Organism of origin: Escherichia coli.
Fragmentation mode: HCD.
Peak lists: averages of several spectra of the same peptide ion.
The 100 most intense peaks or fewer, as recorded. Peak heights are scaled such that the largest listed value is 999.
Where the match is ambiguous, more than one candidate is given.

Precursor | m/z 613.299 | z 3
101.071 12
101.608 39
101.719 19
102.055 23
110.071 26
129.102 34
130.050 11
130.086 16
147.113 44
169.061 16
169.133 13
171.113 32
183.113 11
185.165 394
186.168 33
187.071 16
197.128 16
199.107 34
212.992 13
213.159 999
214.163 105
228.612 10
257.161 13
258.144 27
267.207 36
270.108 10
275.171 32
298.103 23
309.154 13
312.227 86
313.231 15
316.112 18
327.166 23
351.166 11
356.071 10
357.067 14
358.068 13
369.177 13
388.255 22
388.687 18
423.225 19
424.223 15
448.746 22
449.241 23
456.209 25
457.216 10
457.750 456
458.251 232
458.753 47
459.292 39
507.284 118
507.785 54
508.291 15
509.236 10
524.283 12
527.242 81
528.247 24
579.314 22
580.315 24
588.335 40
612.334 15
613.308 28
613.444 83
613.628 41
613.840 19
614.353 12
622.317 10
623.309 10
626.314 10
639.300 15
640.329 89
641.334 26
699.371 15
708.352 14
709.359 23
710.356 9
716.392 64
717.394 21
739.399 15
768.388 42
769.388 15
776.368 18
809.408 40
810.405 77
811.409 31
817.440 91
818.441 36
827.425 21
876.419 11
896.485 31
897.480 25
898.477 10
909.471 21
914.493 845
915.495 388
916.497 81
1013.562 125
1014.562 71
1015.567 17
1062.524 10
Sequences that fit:
#1 REAIGYADSVHDYVSR, very likely
Theoretical neutral mass: 1836.8755 Da
Matched intensity: 2%
Cleavages seen: 3 of 15
Taxon: Escherichia coli
Assigned peaks:
ion	m/z
imm. E	102.06
imm. H	110.07
y6(2+)	388.69
y4	524.28
y6	776.37
b8	876.42
b10	1062.52